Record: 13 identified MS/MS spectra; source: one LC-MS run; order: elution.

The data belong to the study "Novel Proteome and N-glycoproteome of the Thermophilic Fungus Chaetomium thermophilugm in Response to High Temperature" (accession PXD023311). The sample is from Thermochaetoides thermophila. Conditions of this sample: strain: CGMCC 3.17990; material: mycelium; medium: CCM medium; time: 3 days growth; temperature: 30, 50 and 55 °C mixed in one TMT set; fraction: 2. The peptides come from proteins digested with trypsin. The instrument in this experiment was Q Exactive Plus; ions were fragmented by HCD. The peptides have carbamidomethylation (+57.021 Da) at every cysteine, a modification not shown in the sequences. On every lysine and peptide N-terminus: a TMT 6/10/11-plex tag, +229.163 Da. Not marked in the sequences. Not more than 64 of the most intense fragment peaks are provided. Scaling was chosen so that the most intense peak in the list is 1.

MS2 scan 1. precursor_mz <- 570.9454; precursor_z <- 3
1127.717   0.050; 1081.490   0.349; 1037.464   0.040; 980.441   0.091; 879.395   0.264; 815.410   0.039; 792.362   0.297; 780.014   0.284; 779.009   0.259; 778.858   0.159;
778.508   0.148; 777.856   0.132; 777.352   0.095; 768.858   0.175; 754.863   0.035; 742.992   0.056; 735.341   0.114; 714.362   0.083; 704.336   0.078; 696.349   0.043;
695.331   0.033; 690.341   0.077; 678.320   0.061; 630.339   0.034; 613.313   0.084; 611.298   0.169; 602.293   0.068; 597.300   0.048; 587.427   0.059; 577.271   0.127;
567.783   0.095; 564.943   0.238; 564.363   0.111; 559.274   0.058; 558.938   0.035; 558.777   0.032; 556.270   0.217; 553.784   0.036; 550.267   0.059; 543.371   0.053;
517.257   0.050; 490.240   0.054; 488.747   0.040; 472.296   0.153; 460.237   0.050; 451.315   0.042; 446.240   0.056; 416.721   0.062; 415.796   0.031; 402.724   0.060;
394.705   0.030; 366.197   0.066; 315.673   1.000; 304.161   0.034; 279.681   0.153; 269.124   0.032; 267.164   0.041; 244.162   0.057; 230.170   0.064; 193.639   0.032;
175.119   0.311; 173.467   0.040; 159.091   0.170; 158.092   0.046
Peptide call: REDTTSGGTSWER - 99%
Calculated mass: 1709.8172 Da
Residues the ladder does not order: E2-D3
Annotated peaks: 315.673 b3++ | 1081.490 y10+ | 175.119 y1+ | 792.362 y7+ | 879.395 y8+ | 564.943 p-H2O+++ | 768.858 b12++ | 159.091 imm. W | 611.298 b10++ | 577.271 y4+ | 735.341 y6+ | 567.783 b9++ | 980.441 y9+ | 613.313 b3-NH3+ | 714.362 b4-NH3+ | 704.336 b11++ | 602.293 b10-H2O++ | 366.197 b4++ | 230.170 tag ion | 416.721 b5++ | 678.320 y5+ | 559.274 b9-NH3++ | 490.240 y3+ | 460.237 b6++ | 517.257 b8++ | 158.092 y1-NH3+ | 488.747 b7++ | 815.410 b5-NH3+ | 630.339 b3+ | 304.161 y2+ | 695.331 b11-H2O++ | 558.777 b9-H2O++ | 193.639 b1++

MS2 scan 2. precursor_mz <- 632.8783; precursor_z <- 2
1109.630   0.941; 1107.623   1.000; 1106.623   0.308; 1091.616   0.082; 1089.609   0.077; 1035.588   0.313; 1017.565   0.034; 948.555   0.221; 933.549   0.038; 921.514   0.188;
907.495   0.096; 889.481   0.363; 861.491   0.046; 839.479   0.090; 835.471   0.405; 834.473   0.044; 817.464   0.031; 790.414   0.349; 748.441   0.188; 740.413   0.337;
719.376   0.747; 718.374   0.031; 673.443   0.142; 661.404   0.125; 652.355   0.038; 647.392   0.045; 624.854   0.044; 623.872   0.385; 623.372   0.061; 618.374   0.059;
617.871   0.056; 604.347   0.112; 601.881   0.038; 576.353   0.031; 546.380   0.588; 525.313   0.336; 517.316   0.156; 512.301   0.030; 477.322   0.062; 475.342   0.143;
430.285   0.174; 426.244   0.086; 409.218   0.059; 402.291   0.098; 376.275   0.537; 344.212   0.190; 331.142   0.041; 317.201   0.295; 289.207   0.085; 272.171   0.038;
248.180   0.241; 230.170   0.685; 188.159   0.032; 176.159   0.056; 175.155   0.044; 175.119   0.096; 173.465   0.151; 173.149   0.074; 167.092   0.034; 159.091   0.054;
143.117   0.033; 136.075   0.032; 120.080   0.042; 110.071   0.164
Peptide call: SLSSDAVK - 99%
Calculated mass: 1263.7440 Da
Residues the ladder does not order: none
Annotated peaks: 719.376 b5+ | 230.170 tag ion | 546.380 y3+ | 376.275 y1+ | 835.471 y6+ | 623.872 p-H2O++ | 889.481 b7+ | 790.414 b6+ | 317.201 b1+ | 948.555 y7+ | 748.441 y5+ | 430.285 b2+ | 517.316 b3+ | 475.342 y2+ | 661.404 y4+ | 604.347 b4+ | 402.291 a2+ | 289.207 a1+ | 861.491 a7+ | 576.353 a4+ | 817.464 y6-H2O+

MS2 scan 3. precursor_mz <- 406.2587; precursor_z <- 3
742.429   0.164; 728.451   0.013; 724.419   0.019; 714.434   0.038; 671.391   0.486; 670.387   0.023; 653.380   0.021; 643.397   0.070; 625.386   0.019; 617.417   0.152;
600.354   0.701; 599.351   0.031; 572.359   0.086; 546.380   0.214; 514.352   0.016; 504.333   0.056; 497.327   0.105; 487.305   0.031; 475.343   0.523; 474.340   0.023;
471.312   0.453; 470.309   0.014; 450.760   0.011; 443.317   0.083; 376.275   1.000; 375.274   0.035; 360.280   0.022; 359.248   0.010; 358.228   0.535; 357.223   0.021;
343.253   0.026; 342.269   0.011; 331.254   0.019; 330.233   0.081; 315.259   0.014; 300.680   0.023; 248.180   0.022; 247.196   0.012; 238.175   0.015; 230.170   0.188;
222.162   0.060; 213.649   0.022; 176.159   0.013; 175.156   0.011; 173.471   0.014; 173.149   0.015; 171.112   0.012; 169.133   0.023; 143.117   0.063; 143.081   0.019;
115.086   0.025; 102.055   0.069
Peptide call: QIEAAVK - 99%
Calculated mass: 1215.7593 Da
Residues the ladder does not order: none
Annotated peaks: 376.275 y1+ | 600.354 b3+ | 358.228 b1+ | 475.343 y2+ | 671.391 b4+ | 471.312 b2+ | 546.380 y3+ | 230.170 tag ion | 742.429 b5+ | 617.417 y4+ | 572.359 a3+ | 443.317 a2+ | 330.233 a1+ | 643.397 a4+ | 102.055 imm. E | 143.117 int AV-CO | 714.434 a5+ | 115.086 int AA-CO | 653.380 b4-H2O+ | 724.419 b5-H2O+ | 143.081 int AA | 238.175 y2++ | 728.451 y5-H2O+ | 171.112 int AV | 359.248 y1-NH3+

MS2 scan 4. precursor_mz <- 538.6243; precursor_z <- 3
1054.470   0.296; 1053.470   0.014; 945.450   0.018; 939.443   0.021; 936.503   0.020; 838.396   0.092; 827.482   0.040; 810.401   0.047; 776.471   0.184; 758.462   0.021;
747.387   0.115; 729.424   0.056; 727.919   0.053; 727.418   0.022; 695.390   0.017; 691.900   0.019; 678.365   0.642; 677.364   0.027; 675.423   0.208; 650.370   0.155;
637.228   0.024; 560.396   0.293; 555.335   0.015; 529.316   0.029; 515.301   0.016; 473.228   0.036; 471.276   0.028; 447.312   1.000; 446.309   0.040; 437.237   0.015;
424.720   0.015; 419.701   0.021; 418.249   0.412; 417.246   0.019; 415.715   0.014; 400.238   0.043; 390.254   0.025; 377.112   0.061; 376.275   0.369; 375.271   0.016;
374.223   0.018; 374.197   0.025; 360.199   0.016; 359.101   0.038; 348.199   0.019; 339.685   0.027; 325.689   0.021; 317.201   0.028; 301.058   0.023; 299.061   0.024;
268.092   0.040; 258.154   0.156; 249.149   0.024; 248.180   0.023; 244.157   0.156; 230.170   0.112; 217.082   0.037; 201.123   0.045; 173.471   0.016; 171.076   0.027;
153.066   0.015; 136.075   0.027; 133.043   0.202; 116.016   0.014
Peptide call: STPYCTDIAK - 99%
Calculated mass: 1612.8536 Da
Residues the ladder does not order: none
Annotated peaks: 447.312 y2+ | 678.365 b4+ | 418.249 b2+ | 376.275 y1+ | 1054.470 b7+ | 560.396 y3+ | 675.423 y4+ | 133.043 imm. C(cam) | 776.471 y5+ | 650.370 a4+ | 230.170 tag ion | 838.396 b5+ | 377.112 int CTD | 810.401 a5+ | 400.238 b2-H2O+ | 359.101 int CTD-H2O | 217.082 int TD | 317.201 b1+ | 136.075 imm. Y | 390.254 a2+ | 637.228 int PYCTD | 939.443 b6+ | 758.462 y5-H2O+ | 936.503 y6+ | 515.301 b3+

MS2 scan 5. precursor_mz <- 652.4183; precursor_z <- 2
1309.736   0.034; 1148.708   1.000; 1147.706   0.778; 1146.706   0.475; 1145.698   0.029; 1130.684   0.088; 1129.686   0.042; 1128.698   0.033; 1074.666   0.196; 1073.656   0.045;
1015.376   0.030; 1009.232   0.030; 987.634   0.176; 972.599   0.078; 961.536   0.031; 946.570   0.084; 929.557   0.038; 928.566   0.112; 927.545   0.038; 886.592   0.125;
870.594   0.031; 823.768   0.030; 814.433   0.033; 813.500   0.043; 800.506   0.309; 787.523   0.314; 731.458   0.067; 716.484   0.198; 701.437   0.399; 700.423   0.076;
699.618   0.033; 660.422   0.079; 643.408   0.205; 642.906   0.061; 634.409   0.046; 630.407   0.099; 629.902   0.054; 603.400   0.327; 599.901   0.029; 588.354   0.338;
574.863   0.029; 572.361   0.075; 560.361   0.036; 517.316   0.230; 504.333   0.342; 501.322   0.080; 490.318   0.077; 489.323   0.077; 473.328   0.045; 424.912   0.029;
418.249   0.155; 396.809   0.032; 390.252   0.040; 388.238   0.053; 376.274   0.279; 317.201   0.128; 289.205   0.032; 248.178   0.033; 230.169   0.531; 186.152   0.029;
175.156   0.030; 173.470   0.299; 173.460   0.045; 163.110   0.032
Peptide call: STVALVQK - 99%
Calculated mass: 1302.8277 Da
Residues the ladder does not order: none
Annotated peaks: 230.169 tag ion | 701.437 b5+ | 504.333 y2+ | 588.354 b4+ | 603.400 y3+ | 787.523 y5+ | 800.506 b6+ | 376.274 y1+ | 517.316 b3+ | 643.408 p-H2O++ | 716.484 y4+ | 987.634 y7+ | 418.249 b2+ | 317.201 b1+ | 886.592 y6+ | 928.566 b7+ | 489.323 a3+ | 390.252 a2+ | 560.361 a4+ | 289.205 a1+
Probably co-isolated: TGLAAGINK (2+, m/z 651.91): 388.238 b2+ | 490.318 y2+ | 501.322 b3+ | 572.361 b4+ | 660.422 y4+ | 731.458 y5+ | 813.500 b7+ | 927.545 b8+ | 972.599 y8+

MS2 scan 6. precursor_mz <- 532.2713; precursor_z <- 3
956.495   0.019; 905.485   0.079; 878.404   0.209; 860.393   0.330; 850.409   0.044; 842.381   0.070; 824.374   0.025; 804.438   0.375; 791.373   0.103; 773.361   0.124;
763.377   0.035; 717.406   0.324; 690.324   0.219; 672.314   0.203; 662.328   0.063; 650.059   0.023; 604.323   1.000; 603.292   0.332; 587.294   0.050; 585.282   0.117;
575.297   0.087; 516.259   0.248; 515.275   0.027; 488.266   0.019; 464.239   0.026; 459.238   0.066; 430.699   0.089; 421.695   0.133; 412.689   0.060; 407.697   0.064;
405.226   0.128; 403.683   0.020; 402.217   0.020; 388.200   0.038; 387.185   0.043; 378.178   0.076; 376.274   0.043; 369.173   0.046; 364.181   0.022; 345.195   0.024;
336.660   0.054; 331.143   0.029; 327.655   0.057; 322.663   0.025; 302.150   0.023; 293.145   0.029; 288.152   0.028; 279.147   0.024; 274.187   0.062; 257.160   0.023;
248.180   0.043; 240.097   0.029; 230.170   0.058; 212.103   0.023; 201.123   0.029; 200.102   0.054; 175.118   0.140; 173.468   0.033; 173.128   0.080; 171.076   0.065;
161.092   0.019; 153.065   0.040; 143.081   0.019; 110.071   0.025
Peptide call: DGGGSSTSIAQMVR - 99%
Calculated mass: 1593.7984 Da
Residues the ladder does not order: A10-Q11
Annotated peaks: 604.323 y5+ | 804.438 y7+ | 603.292 b5+ | 860.393 b8-H2O+ | 717.406 y6+ | 516.259 b4+ | 690.324 b6+ | 878.404 b8+ | 672.314 b6-H2O+ | 175.118 y1+ | 405.226 y3+ | 773.361 b7-H2O+ | 585.282 b5-H2O+ | 791.373 b7+ | 575.297 a5+ | 173.128 int SI-CO | 905.485 y8+ | 459.238 b3+ | 662.328 a6+ | 274.187 y2+ | 230.170 tag ion | 200.102 int AQ | 587.294 y5-NH3+ | 850.409 a8+ | 388.200 y3-NH3+ | 763.377 a7+ | 201.123 int SI | 331.143 int AQM | 515.275 y4-H2O+ | 345.195 b1+ | 257.160 y2-NH3+ | 402.217 b2+ | 488.266 a4+

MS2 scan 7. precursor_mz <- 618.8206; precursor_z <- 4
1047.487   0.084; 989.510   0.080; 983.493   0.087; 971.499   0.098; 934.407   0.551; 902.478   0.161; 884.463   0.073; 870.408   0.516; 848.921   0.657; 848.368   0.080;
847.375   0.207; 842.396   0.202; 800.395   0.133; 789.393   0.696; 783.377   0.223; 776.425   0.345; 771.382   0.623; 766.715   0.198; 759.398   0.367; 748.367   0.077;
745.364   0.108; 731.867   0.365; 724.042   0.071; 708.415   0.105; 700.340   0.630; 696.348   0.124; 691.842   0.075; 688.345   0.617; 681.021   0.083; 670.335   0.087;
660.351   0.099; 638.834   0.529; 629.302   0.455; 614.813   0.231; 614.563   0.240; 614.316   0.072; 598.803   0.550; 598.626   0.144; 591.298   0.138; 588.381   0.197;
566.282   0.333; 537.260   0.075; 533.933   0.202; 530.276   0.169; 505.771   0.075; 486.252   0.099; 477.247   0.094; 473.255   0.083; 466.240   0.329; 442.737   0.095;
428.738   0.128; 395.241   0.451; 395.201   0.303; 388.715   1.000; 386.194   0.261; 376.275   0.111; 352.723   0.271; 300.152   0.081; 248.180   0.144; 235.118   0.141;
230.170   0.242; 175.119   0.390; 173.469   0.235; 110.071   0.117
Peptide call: QFRDPHADWWDKQER - 99%
Calculated mass: 2471.2500 Da
Residues the ladder does not order: Q1-D4, W10-D11, Q13-E14
Annotated peaks: 388.715 b4++ | 848.921 y11++ | 598.803 b8++ | 638.834 y7++ | 395.241 y4++ | 175.119 y1+ | 759.398 b4-NH3+ | 731.867 y9++ | 776.425 b4+ | 566.282 y11+++ | 230.170 tag ion | 614.563 p-NH3++++ | 614.813 p-NH3++++ 13C | 842.396 b11++ | 533.933 y10+++ | 766.715 b14+++ | 235.118 int PH | 800.395 y10++ | 696.348 y8++ | 110.071 imm. H | 681.021 b12+++ | 691.842 b9++ | 505.771 b6++ | 614.316 p-H2O++++

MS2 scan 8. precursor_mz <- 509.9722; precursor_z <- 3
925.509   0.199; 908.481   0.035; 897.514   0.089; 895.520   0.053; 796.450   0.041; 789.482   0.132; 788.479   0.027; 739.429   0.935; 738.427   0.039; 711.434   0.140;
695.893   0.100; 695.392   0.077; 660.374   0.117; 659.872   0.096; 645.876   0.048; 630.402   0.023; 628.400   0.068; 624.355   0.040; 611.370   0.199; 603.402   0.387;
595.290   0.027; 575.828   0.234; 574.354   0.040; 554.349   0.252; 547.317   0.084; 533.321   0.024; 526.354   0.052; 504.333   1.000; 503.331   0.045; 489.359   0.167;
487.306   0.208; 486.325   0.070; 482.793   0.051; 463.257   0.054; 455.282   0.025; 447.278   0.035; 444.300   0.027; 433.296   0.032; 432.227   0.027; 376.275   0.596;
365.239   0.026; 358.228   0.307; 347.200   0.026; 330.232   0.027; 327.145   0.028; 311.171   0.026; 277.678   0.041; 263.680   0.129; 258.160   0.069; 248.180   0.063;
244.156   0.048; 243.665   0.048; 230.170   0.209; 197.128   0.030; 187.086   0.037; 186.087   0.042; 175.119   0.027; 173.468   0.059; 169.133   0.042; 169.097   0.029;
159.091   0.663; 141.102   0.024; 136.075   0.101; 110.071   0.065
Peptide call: QPVGQWVQK - 99%
Calculated mass: 1526.8975 Da
Residues the ladder does not order: none
Annotated peaks: 504.333 y2+ | 739.429 b5+ | 159.091 imm. W | 376.275 y1+ | 603.402 y3+ | 358.228 b1+ | 554.349 b3+ | 230.170 tag ion | 487.306 y2-NH3+ | 611.370 b4+ | 925.509 b6+ | 711.434 a5+ | 789.482 y4+ | 897.514 a6+ | 486.325 y2-H2O+ | 526.354 a3+ | 244.156 y2-NH3++ | 169.133 int PV-CO | 186.087 int GQ | 908.481 b6-NH3+ | 197.128 int PV | 330.232 a1+ | 455.282 b2+

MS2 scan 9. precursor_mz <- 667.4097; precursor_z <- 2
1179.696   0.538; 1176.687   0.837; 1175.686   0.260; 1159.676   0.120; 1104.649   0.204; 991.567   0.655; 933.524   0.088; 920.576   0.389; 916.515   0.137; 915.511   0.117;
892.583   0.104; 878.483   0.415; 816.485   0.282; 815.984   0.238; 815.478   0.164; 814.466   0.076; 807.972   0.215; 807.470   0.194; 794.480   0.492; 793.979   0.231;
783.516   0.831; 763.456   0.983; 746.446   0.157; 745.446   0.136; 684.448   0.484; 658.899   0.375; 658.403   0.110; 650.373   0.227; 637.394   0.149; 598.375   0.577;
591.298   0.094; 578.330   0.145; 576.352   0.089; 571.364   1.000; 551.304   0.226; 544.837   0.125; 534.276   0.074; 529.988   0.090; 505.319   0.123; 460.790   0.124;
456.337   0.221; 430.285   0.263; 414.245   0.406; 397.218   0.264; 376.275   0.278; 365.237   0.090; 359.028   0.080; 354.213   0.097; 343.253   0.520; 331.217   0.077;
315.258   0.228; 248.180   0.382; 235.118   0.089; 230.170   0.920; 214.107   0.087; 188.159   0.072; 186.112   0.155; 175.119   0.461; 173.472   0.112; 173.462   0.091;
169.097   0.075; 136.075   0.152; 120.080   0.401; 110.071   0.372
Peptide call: LLDIVHPAAR - 99%
Calculated mass: 1332.8081 Da
Residues the ladder does not order: P7-A8
Annotated peaks: 571.364 b3+ | 763.456 y7+ | 230.170 tag ion | 783.516 b5+ | 991.567 y9+ | 343.253 b1+ | 684.448 b4+ | 175.119 y1+ | 878.483 y8+ | 414.245 y4+ | 920.576 b6+ | 658.899 p-NH3++ | 110.071 imm. H | 397.218 y4-NH3+ | 315.258 a1+ | 650.373 y6+ | 551.304 y5+ | 456.337 b2+ | 544.837 b8++ | 460.790 b6++ | 658.403 p-H2O++ | 892.583 a6+ | 235.118 int HP | 169.097 int PA | 534.276 y5-NH3+

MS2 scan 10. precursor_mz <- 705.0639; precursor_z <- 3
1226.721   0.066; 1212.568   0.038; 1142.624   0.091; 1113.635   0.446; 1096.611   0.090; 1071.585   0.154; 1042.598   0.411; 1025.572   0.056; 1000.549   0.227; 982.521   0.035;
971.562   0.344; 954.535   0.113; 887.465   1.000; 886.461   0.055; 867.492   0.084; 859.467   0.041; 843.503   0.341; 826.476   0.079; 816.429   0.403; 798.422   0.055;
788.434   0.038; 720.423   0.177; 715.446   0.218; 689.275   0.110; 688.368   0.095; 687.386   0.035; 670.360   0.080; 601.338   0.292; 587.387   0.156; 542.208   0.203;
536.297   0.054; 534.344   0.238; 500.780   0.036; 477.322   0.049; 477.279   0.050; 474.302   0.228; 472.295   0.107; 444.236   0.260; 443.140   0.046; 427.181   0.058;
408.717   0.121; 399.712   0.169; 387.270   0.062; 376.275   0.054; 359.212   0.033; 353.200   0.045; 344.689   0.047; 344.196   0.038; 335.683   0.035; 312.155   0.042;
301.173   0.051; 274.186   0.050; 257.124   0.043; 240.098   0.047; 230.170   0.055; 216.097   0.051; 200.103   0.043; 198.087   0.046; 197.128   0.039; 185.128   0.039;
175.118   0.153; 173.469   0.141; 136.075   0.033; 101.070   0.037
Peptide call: EIESQAIAAQQQISLVR - 99%
Calculated mass: 2112.1742 Da
Residues the ladder does not order: none
Annotated peaks: 887.465 b6+ | 1113.635 y10+ | 1042.598 y9+ | 816.429 b5+ | 971.562 y8+ | 843.503 y7+ | 601.338 b3+ | 474.302 y4+ | 1000.549 b7+ | 715.446 y6+ | 587.387 y5+ | 1071.585 b8+ | 175.118 y1+ | 954.535 y8-NH3+ | 472.295 b2+ | 688.368 b4+ | 1142.624 b9+ | 1096.611 y10-NH3+ | 670.360 b4-H2O+ | 826.476 y7-NH3+ | 1226.721 y11+ | 387.270 y3+ | 1025.572 y9-NH3+ | 230.170 tag ion | 798.422 b5-H2O+ | 216.097 int SQ | 477.279 y8-H2O++ | 274.186 y2+ | 198.087 int SQ-H2O | 200.103 int QA | 257.124 int QQ | 859.467 a6+ | 185.128 int AI | 788.434 a5+ | 101.070 imm. Q | 359.212 b1+

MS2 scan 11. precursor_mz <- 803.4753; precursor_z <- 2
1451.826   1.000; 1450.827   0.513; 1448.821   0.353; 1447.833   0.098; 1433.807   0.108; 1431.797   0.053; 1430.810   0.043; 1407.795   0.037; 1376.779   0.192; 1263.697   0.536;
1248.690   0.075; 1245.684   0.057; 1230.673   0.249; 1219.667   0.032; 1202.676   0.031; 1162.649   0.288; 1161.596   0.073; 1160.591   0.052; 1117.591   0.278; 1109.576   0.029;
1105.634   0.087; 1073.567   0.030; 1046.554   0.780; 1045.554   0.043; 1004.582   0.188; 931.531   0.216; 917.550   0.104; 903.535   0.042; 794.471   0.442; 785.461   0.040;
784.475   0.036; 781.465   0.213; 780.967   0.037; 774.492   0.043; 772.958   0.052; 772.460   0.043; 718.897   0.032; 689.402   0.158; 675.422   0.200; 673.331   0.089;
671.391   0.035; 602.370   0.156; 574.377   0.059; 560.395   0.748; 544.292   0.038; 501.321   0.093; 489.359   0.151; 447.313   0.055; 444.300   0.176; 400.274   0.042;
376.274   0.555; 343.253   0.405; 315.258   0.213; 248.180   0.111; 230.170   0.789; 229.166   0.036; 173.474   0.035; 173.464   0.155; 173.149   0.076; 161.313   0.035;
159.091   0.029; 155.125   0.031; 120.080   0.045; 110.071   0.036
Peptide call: LTGTSLEDALK - 99%
Calculated mass: 1604.9391 Da
Residues the ladder does not order: L6-E7
Annotated peaks: 230.170 tag ion | 1046.554 b8+ | 560.395 y3+ | 376.274 y1+ | 1263.697 y10+ | 794.471 p-H2O++ | 343.253 b1+ | 1162.649 y9+ | 1117.591 b9+ | 1230.673 b10+ | 931.531 b7+ | 315.258 a1+ | 675.422 y4+ | 1004.582 y7+ | 444.300 b2+ | 689.402 b5+ | 602.370 b4+ | 489.359 y2+ | 917.550 y6+ | 501.321 b3+ | 1105.634 y8+ | 574.377 a4+ | 1245.684 y10-H2O+ | 903.535 a7+ | 784.475 b6-H2O+ | 671.391 b5-H2O+ | 1202.676 a10+

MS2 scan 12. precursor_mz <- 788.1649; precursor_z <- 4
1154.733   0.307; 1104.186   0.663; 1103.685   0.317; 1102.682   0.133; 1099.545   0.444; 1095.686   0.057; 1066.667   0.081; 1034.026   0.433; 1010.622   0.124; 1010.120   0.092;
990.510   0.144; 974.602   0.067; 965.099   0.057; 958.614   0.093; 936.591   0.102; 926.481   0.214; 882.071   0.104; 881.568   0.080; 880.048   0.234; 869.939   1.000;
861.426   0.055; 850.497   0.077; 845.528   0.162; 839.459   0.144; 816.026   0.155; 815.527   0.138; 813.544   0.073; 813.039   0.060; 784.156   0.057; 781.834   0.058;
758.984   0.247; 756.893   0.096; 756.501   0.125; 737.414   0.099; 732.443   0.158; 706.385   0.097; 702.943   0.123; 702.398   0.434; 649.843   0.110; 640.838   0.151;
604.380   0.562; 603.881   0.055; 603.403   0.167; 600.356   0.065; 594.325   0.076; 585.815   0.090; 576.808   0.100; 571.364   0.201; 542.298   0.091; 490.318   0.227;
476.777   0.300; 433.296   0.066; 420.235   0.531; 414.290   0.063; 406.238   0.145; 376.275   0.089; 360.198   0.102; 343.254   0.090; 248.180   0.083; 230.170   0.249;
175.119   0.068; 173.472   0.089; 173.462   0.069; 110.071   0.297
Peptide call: LVEMHLMSQLPETVRPGIGVEEDNAR - 90%
Calculated mass: 3148.6212 Da
Residues the ladder does not order: V2-E3, P11-E12, T13-D23, N24-A25
Annotated peaks: 869.939 y16++ | 420.235 b5++ | 1099.545 y20++ | 702.398 b4+ | 1034.026 y19++ | 476.777 b6++ | 110.071 imm. H | 230.170 tag ion | 926.481 y17++ | 571.364 b3+ | 640.838 b9-H2O++ | 839.459 b5+ | 990.510 y18++ | 649.843 b9++ | 360.198 y3+ | 576.808 b8-H2O++ | 706.385 b10++ | 756.893 y14++ | 542.298 b7++ | 343.254 b1+ | 585.815 b8++ | 175.119 y1+ | 861.426 y16-NH3++

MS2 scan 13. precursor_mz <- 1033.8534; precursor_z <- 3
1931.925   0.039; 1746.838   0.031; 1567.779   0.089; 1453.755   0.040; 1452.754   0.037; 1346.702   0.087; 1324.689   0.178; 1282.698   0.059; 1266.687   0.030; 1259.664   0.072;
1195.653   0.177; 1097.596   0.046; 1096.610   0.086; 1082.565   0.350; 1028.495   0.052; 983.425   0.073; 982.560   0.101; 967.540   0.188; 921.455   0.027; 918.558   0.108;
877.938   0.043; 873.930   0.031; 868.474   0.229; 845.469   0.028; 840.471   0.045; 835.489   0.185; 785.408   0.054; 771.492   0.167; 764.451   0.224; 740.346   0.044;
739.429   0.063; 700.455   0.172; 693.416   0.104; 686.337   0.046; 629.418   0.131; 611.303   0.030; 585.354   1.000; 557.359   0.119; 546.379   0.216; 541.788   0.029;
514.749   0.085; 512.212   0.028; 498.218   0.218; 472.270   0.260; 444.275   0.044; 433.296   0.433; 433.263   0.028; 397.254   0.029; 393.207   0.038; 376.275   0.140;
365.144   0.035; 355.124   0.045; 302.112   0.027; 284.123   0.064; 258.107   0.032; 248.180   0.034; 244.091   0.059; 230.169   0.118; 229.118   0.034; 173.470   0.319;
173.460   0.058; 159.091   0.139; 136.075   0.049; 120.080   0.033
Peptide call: GGGALPGEVDLEQDWSYNFAAM[Oxidation]LGK - 99%
Calculated mass: 3098.5425 Da
Residues the ladder does not order: G1-A4, P6-G7
Annotated peaks: 585.354 b5+ | 433.296 y2+ | 1082.565 b10+ | 472.270 b4+ | 868.474 b8+ | 764.451 y5+ | 498.218 int PGEVD | 546.379 y3+ | 967.540 b9+ | 835.489 y6+ | 1324.689 b12+ | 1195.653 b11+ | 700.455 y5-CH4SO+ | 771.492 y6-CH4SO+ | 376.275 y1+ | 159.091 imm. W | 629.418 y4-CH4SO+ | 557.359 a5+ | 230.169 tag ion | 918.558 y7-CH4SO+ | 693.416 y4+ | 982.560 y7+ | 1567.779 b14+ | 1346.702 y10+ | 1096.610 y8+ | 1259.664 y9+ | 284.123 int PGE | 739.429 b7+ | 244.091 int QD | 1282.698 y10-CH4SO+ | 136.075 imm. Y | 840.471 a8+ | 444.275 a4+ | 1453.755 b13+ 13C | 1452.754 b13+ | 365.144 int SYN | 229.118 int EV | 120.080 imm. F | 258.107 int EQ | 611.303 int PGEVDL | 512.212 int SYNF | 302.112 int DW